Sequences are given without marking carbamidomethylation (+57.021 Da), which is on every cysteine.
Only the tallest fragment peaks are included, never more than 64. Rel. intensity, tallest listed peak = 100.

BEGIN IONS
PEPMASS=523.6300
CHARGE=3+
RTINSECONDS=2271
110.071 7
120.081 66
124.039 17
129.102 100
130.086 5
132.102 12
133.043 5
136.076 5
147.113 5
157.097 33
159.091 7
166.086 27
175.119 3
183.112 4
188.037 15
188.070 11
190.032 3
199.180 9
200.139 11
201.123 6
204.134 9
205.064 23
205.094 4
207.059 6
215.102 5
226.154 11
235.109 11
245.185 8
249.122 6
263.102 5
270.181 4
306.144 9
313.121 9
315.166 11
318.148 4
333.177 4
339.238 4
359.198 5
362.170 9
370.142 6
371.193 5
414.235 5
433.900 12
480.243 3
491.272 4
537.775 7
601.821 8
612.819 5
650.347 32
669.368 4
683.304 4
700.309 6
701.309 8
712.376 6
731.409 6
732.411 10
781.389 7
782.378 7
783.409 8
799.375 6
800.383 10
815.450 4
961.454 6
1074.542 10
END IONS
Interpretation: [Carbamyl]-LLPKLDELRDEGK
Match probability: 0.90
Runners-up: nothing close
Modified residues: carbamylation on the N-terminus | Calculated mass: 1567.8570 Da | Bonds covered: 9 of 12 | Protein match: Albumin (ALB, P02768) | Taxon: Homo sapiens | Measured neutral mass: 1567.868 Da
Peak assignments:
m/z 129.102: a1
m/z 130.086: y1-NH3
m/z 147.113: y1
m/z 157.097: b1
m/z 204.134: y2
m/z 270.181: b2
m/z 315.166: y3-H2O
m/z 333.177: y3
m/z 339.238: a3
m/z 359.198: y6^2+
m/z 433.900: y11^3+
m/z 537.775: y9^2+
m/z 601.821: y10^2+
m/z 650.347: y11^2+
m/z 961.454: y8
m/z 1074.542: y9

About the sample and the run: Species: Homo sapiens. The spectra were recorded with HCD fragmentation.